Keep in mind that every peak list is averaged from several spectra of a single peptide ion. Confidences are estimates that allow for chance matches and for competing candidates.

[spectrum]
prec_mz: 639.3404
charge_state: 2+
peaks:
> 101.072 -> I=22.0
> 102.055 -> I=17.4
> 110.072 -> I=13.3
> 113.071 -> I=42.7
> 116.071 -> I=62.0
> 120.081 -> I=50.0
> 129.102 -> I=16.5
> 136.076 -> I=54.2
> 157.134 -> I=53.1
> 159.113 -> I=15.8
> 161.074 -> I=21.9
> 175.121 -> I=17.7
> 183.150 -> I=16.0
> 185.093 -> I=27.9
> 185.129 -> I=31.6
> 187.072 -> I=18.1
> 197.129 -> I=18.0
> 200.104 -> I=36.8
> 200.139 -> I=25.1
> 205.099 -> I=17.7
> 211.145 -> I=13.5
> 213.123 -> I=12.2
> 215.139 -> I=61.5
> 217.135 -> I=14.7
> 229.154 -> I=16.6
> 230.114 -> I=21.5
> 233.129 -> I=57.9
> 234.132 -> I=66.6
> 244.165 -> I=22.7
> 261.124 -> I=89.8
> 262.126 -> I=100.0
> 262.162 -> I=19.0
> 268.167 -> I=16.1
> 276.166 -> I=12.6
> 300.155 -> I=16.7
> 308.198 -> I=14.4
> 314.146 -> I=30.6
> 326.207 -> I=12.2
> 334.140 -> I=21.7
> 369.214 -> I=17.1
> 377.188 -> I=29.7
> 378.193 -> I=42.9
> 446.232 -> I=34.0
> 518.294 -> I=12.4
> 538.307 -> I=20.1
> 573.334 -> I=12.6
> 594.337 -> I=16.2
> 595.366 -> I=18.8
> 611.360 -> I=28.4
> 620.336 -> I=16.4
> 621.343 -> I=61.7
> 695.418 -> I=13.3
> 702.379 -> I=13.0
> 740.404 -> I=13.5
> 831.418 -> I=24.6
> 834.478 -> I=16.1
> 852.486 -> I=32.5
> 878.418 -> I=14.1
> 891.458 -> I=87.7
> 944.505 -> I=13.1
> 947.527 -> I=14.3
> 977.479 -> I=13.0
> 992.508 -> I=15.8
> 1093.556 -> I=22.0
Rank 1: ALTTPFELETR 99%
Formula: C57H92N14O19 | Monoisotopic mass: 1276.6663 Da | Explained intensity: 22% | Species: Escherichia coli | Order not fixed by the main ion series: A1-L2, P5-E7, L8-E9
What each peak is:
102.055  E immonium
120.081  F immonium
157.134  a2
175.121  y1
185.129  b2
268.167  b3-18
276.166  y2
300.155  TTP internal
369.214  b4-18
446.232  y7^2
518.294  y4
891.458  y7
992.508  y8
1093.556  y9

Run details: Organism(s): Escherichia coli. The spectra were recorded with HCD fragmentation.